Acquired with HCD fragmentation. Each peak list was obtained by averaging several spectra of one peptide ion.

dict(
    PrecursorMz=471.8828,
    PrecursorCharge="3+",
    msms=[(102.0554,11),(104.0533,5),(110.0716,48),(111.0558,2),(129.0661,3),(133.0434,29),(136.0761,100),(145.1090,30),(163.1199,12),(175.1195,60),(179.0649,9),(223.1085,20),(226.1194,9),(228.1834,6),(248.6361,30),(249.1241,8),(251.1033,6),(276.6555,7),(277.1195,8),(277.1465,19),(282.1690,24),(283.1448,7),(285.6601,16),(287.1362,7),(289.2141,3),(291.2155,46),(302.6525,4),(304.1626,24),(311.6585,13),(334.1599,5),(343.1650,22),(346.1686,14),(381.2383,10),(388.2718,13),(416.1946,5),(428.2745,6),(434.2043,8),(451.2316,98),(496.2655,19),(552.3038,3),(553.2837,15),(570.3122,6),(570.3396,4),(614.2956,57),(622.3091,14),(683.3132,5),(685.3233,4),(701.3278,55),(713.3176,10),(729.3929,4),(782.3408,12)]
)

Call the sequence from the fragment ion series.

Precursor m/z 471.8828, charge 3+, neutral mass 1412.627 Da.

y-ion ladder, read starting at the C-terminus, from H2O plus a proton (19.018):
y1 175.1195: +156.1017 = R
y2 304.1626: +129.0431 = E
y3 451.2316: +147.0690 = F
y4 614.2956: +163.0640 = Y
y5 701.3278: +87.0322 = S
From the final y ion to the full peptide (MH+): 712.31 = a gap, not read here

Stepping through the b ions from the N-terminus, beginning from a proton (1.007):
b1 282.1690: +281.1617 = H with the terminal +144.10
b2 381.2383: +99.0693 = V
b3 496.2655: +115.0272 = D
b4 553.2837: +57.0182 = G
b? 713.3176: +160.0339 = a gap consistent with C + G

What the steps support is (+144.10)-HVDG{160.0339}SYFER; they leave the rest open.

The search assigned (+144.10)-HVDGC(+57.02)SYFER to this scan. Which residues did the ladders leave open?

C(+57.02) accounts for the 160.0339 gap (calc. 160.031).
Its calculated mass is 1412.626 Da, and the precursor gives 1412.627.

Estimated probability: 99%
Marked peaks:
y1	175.1195
y2	304.1626
y3	451.2316
y3 2+	226.1194
y4	614.2956
y5	701.3278
b1	282.1690
b2	381.2383
b3	496.2655
b3 2+	248.6361
b4	553.2837
b4 2+	277.1465
b5	713.3176
y2-NH3	287.1362
y3-NH3	434.2043
y5-H2O	683.3132
b6-H2O	782.3408
a5	685.3233
internal SY-CO	223.1085
internal FE-CO	249.1241
internal SY	251.1033
internal FE	277.1195
imm(E)	102.0554
imm(H)	110.0716
imm(C(cam))	133.0434
imm(Y)	136.0761
tag ion	145.1090